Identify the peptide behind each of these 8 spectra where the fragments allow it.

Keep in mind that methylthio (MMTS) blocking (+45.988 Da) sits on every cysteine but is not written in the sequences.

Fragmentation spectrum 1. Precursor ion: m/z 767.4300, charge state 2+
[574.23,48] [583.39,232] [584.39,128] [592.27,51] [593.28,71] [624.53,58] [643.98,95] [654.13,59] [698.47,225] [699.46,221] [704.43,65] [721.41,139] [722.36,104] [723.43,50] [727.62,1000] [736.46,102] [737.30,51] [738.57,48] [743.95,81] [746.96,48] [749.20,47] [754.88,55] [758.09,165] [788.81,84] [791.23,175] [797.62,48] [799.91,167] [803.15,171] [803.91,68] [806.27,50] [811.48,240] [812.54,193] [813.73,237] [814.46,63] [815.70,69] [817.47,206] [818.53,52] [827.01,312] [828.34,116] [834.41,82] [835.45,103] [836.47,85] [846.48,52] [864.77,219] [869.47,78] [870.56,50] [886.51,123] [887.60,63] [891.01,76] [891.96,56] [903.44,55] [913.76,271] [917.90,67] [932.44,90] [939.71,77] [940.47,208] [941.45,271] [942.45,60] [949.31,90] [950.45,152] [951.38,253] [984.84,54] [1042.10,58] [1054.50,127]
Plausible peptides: {"FVTMLELDPVVLR picked at isotope +2": "75%"}
Peak identities:
- 583.39: y5
- 698.47: y6
- 811.48: y7
- 940.47: y8
- 592.27: b5
- 721.41: b6
- 834.41: b7
- 949.31: b8
- 574.23: b5-H2O

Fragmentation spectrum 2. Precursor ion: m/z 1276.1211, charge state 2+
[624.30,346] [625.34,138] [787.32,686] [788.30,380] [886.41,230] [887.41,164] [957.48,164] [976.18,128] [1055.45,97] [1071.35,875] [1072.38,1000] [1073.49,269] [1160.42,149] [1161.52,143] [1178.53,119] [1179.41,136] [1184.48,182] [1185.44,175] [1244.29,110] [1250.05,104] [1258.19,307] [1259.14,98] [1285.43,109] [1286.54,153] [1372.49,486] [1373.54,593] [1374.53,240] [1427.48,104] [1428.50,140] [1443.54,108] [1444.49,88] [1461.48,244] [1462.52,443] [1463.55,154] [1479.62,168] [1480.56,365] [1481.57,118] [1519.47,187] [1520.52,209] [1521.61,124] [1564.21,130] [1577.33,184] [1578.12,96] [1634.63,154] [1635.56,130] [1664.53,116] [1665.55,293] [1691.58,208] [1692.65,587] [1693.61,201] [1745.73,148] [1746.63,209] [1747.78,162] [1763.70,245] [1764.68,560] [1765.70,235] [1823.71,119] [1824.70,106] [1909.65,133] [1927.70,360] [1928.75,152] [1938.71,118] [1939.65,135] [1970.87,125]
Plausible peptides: {"TTILLADMGDFSTIN[Deamidated]AVYSENFK": "95%"}
PTMs: deamidation on N15; Chemical formula: C114H175N25O39S; Error: +3.0 ppm; Intensity explained: 57%; Backbone bonds with an ion: 11 of 22; Source protein: Uncharacterized protein (BEMITA_LOCUS1153, A0A9P0EWB0); Taxon: Bemisia tabaci
Peak identities:
- 624.30: y5
- 787.32: y6
- 886.41: y7
- 957.48: y8
- 1072.38: y9
- 1286.54: y11
- 1373.54: y12
- 1520.52: y13
- 1692.65: y15
- 1823.71: y16
- 1938.71: y17
- 1178.53: b11
- 1479.62: b14
- 1665.55: b16
- 1764.68: b17
- 1927.70: b18
- 1055.45: y9-NH3
- 1160.42: b11-H2O
- 1461.48: b14-H2O
- 1746.63: b17-H2O
- 625.34: y5 13C
- 788.30: y6 13C
- 887.41: y7 13C
- 1073.49: y9 13C
- 1374.53: y12 13C
- 1521.61: y13 13C
- 1693.61: y15 13C
- 1765.70: b17 13C
- 1824.70: y16 13C
- 1928.75: b18 13C
- 1939.65: y17 13C

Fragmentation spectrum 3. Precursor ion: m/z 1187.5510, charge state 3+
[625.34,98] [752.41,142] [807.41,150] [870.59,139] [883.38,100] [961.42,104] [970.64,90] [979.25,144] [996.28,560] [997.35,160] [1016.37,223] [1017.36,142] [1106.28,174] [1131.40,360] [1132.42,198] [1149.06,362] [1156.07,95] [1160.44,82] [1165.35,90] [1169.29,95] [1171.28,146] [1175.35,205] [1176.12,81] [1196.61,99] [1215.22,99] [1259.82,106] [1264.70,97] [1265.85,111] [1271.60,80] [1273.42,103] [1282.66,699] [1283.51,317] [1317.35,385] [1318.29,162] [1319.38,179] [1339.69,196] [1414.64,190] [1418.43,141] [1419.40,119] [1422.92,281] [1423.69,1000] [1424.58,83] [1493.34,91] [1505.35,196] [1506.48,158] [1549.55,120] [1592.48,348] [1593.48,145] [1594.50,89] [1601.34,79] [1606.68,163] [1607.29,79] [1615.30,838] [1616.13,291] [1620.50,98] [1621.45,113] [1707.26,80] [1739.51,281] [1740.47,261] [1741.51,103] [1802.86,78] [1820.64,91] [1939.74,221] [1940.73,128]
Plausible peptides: {"DEGGNNKPALPWQNVSIFSSTWDCTGQLHPSK picked at isotope +1": "85%"}
PTMs: only the fixed ones; Chemical formula: C155H231N43O50S2; Intensity explained: 60%; Backbone bonds with an ion: 15 of 31; Source protein: Elongation factor Tu (BEMITA_LOCUS9145, A0A9P0F3I3); Taxon: Bemisia tabaci
Peak identities:
- 1016.37: y9
- 1131.40: y10
- 1317.35: y11
- 1418.43: y12
- 1505.35: y13
- 1592.48: y14
- 1739.51: y15
- 1939.74: y17
- 970.64: y17++
- 1282.66: y22++
- 1422.92: y25++
- 1601.34: y28++
- 1149.06: y31+++
- 883.38: b9
- 996.28: b10
- 1620.50: b15
- 1820.64: b17
- 1215.22: b22++
- 1615.30: b29++
- 1707.26: b31++
- 961.42: y17-H2O++
- 1273.42: y22-H2O++
- 979.25: b10-NH3
- 1802.86: b17-H2O
- 997.35: b10 13C
- 1017.36: y9 13C
- 1132.42: y10 13C
- 1318.29: y11 13C
- 1419.40: y12 13C
- 1506.48: y13 13C
- 1593.48: y14 13C
- 1740.47: y15 13C
- 1940.73: y17 13C

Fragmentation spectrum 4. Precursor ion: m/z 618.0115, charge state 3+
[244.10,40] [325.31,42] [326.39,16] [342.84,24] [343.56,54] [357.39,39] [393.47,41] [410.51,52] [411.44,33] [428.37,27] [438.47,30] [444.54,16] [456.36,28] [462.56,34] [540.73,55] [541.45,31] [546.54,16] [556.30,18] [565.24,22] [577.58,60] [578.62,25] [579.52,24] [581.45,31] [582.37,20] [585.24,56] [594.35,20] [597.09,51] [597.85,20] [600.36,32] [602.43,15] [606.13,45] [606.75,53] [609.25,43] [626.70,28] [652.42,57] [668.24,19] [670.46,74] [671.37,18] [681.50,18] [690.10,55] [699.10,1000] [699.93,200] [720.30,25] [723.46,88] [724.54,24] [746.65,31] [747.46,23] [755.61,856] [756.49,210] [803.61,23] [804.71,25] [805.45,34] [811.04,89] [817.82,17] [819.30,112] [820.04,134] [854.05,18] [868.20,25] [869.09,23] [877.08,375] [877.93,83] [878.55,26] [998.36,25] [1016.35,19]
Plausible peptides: {"VNQ[Deamidated]IGSVTESIAAHLLAK": "55%", "VN[Deamidated]QIGSVTESIAAHLLAK": "45%"}
Source protein: Enolase (BEMITA_LOCUS13484, A0A7S5HG60); Taxon: Bemisia tabaci
Peak identities (best match):
- 581.45: y5
- 652.42: y6
- 723.46: y7
- 577.58: y11++
- 670.46: y13++
- 699.10: y14++
- 755.61: y15++
- 820.04: y16++
- 877.08: y17++
- 600.36: b6
- 811.04: y16-H2O++
- 724.54: y7 13C

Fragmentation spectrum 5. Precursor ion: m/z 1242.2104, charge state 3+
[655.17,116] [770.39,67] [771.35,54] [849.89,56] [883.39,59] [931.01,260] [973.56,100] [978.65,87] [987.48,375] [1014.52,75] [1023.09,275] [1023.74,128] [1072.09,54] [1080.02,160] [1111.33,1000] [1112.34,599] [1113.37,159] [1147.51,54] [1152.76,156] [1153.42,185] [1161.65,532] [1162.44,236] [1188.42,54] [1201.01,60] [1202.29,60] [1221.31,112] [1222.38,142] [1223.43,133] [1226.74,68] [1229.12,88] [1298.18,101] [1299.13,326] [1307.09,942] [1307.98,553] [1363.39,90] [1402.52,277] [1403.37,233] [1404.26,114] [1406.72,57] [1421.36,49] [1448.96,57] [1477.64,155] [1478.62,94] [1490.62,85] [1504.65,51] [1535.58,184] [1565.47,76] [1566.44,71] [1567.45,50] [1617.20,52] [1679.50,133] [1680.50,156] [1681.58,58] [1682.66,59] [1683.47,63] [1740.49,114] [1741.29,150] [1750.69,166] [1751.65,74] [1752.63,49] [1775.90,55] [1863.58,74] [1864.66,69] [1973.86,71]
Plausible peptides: {"WHHPPTSIYEDNYGYLANYYQ[Deamidated]PMLDYMDAR": "55%", "WHHPPTSIYEDNYGYLANYYQPMLDYMDAR picked at isotope +1": "15%", "WHHPPTSIYEDNYGYLAN[Deamidated]YYQPMLDYMDAR": "10%"}
Peak identities (best match):
- 770.39: y6
- 883.39: y7
- 1111.33: y9
- 1680.50: y13
- 1363.39: b11
- 1477.64: b12
- 931.01: b15++
- 1973.86: b16
- 987.48: b16++
- 1023.09: b17++
- 1080.02: b18++
- 1161.65: b19++
- 1307.09: b21++
- 1421.36: b23++
- 1617.20: b26++
- 1740.49: b28++
- 1775.90: b29++
- 1222.38: y10-H2O
- 1679.50: b14-H2O
- 655.17: y5 or b5
- 978.65: b16-H2O++ or b16-NH3++
- 1152.76: b19-H2O++ or b19-NH3++
- 1535.58: y25++ or b25++
- 1112.34: y9 13C
- 1223.43: y10-H2O 13C
- 1478.62: b12 13C
- 1681.58: y13 13C

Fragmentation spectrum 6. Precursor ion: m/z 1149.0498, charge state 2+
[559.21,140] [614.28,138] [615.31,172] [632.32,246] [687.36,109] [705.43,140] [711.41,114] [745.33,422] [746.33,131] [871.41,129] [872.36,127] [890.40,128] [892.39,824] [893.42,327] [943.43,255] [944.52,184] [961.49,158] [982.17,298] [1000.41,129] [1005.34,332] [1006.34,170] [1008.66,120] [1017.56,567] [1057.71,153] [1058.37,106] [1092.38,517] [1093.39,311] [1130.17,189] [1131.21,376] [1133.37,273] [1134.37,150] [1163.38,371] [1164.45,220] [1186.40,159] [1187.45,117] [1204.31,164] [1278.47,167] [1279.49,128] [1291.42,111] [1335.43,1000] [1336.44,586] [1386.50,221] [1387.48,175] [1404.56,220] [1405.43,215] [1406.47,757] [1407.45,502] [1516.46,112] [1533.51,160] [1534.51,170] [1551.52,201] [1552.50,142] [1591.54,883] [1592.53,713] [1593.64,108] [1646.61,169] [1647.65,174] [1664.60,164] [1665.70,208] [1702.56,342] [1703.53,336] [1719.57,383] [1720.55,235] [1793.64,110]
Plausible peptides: {"YVAGSVQGQAGDASLFIQNHAY picked at isotope +1": "90%"}
PTMs: none; Chemical formula: C102H150N28O33; Intensity explained: 77%; Backbone bonds with an ion: 12 of 21; Source protein: Fructose-bisphosphate aldolase (BEMITA_LOCUS3829, A0A9P0A1T8); Taxon: Bemisia tabaci
Peak identities:
- 745.33: y6
- 892.39: y7
- 1005.34: y8
- 1092.38: y9
- 1163.38: y10
- 1278.47: y11
- 1335.43: y12
- 1406.47: y13
- 1591.54: y15
- 1719.57: y16
- 1017.56: y20++
- 890.40: b9
- 1133.37: b12
- 1204.31: b13
- 1291.42: b14
- 1404.56: b15
- 1551.52: b16
- 1664.60: b17
- 559.21: b6-H2O
- 943.43: b10-H2O
- 1000.41: b11-H2O
- 1186.40: b13-H2O
- 1386.50: b15-H2O
- 1533.51: b16-H2O
- 1646.61: b17-H2O
- 1534.51: y14 or b16-NH3
- 746.33: y6 13C
- 893.42: y7 13C
- 944.52: b10-H2O 13C
- 1006.34: y8 13C
- 1093.39: y9 13C
- 1134.37: b12 13C
- 1164.45: y10 13C
- 1187.45: b13-H2O 13C
- 1279.49: y11 13C
- 1336.44: y12 13C
- 1405.43: b15 13C
- 1407.45: y13 13C
- 1552.50: b16 13C
- 1592.53: y15 13C
- 1665.70: b17 13C
- 1720.55: y16 13C

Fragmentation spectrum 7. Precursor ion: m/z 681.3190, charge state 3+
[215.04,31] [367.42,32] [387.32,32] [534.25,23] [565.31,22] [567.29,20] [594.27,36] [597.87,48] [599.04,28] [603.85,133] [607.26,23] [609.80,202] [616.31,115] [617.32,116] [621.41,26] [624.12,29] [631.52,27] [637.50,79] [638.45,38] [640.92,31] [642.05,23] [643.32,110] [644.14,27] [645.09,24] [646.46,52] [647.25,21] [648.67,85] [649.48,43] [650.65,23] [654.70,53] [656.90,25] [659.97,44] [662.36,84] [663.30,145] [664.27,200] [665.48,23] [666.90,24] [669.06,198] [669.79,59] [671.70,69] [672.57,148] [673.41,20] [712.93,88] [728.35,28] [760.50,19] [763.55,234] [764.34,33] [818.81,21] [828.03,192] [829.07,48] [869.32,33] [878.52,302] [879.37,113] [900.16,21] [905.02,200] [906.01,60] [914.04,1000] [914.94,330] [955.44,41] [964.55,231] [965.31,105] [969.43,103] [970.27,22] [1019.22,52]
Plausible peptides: {"ITATETTEVEHTGETHER picked at isotope +1": "99%"}
PTMs: none; Chemical formula: C83H133N25O35; Intensity explained: 49%; Backbone bonds with an ion: 8 of 17; Source protein: Titin (BEMITA_LOCUS3582, A0A9P0FZT2); Taxon: Bemisia tabaci
Peak identities:
- 728.35: y6
- 662.36: y11++
- 712.93: y12++
- 763.55: y13++
- 828.03: y14++
- 878.52: y15++
- 914.04: y16++
- 609.80: y16+++
- 964.55: y17++
- 643.32: y17+++
- 215.04: b2
- 387.32: b4
- 617.32: b6
- 905.02: y16-H2O++

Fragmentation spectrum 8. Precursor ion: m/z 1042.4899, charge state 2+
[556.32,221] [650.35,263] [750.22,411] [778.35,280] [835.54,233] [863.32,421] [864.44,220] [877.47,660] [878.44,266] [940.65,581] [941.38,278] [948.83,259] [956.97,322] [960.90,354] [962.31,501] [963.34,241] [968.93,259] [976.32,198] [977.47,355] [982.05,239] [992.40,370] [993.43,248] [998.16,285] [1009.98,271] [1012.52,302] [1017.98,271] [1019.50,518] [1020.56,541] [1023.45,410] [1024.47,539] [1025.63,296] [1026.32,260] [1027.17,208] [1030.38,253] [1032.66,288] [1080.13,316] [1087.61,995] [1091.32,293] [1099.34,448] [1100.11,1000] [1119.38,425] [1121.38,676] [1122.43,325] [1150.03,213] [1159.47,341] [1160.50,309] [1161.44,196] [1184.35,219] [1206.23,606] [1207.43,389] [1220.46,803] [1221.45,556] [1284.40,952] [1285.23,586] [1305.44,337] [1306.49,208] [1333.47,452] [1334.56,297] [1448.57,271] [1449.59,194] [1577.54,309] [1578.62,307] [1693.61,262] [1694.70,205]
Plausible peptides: {"KFDDEDIVEDVQFLNEK picked at isotope +1": "85%"}
PTMs: none; Chemical formula: C92H139N21O34; Intensity explained: 40%; Backbone bonds with an ion: 10 of 16; Source protein: V-type proton ATPase subunit H (BEMITA_LOCUS3297, A0A9P0A612); Taxon: Bemisia tabaci
Peak identities:
- 650.35: y5
- 778.35: y6
- 877.47: y7
- 992.40: y8
- 1121.38: y9
- 1220.46: y10
- 1333.47: y11
- 1448.57: y12
- 1577.54: y13
- 750.22: b6
- 863.32: b7
- 962.31: b8
- 1091.32: b9
- 1305.44: b11
- 1693.61: b14
- 968.93: b16++ or y16-H2O++
- 864.44: b7 13C
- 878.44: y7 13C
- 963.34: b8 13C
- 993.43: y8 13C
- 1122.43: y9 13C
- 1221.45: y10 13C
- 1306.49: b11 13C
- 1334.56: y11 13C
- 1449.59: y12 13C
- 1578.62: y13 13C
- 1694.70: b14 13C

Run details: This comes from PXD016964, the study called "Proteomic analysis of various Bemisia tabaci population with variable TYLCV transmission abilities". The sample was taken from Bemisia tabaci. Sample conditions: material: whole adult insects; medium: cotton seedlings. The protein sample was treated with trypsin for digestion. The peptides were measured on LTQ Orbitrap Velos. Fragment m/z values are accurate only to about 0.5.